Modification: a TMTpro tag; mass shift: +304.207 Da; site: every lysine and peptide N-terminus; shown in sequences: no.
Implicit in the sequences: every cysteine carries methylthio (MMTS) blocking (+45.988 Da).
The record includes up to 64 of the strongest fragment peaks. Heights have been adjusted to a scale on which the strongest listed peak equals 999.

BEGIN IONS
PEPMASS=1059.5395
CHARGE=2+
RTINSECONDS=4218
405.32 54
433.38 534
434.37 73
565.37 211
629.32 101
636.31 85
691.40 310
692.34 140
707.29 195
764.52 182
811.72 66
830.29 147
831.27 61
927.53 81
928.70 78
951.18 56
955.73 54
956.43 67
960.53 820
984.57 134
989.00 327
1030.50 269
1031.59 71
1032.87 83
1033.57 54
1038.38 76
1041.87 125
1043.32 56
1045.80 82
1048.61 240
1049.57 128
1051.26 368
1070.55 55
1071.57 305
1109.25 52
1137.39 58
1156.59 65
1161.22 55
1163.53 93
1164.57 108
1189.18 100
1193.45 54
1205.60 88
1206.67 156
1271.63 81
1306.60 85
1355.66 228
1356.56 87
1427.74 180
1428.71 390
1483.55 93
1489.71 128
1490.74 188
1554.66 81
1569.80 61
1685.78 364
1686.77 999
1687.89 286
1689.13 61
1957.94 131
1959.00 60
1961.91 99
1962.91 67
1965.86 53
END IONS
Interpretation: QPVYYDELDAASSSLR, probability 0.90
Mods: only the fixed ones
Monoisotopic mass: 2117.0602 Da
Explained intensity: 30%
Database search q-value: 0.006
Assigned peaks:
691.40,y(7)+
1048.61,y(10)+
1163.53,y(11)+
1489.71,y(13)+
1685.78,y(15)+
433.38,b(1)+
629.32,b(3)+
955.73,b(5)+
1070.55,b(6)+
1427.74,b(9)+
1569.80,b(11)+
1030.50,y(10)-H2O+
405.32,a(1)+
764.52,a(4)+
927.53,a(5)+
434.37,b(1)+ iso1
692.34,y(7)+ iso1
1049.57,y(10)+ iso1

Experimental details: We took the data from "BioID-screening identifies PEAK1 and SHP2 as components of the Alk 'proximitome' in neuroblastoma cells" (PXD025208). Sample species: Homo sapiens. The sample: strain: neuroblastoma cell line expressing inducible ALK-BirA*; material: cells; extract: streptavidin pull-down of biotinylated proteins. Peptides were generated by digestion with trypsin. Instrument used: Orbitrap Fusion Lumos. Fragmentation used: CID. Expect fragment mass errors of up to 0.5 m/z.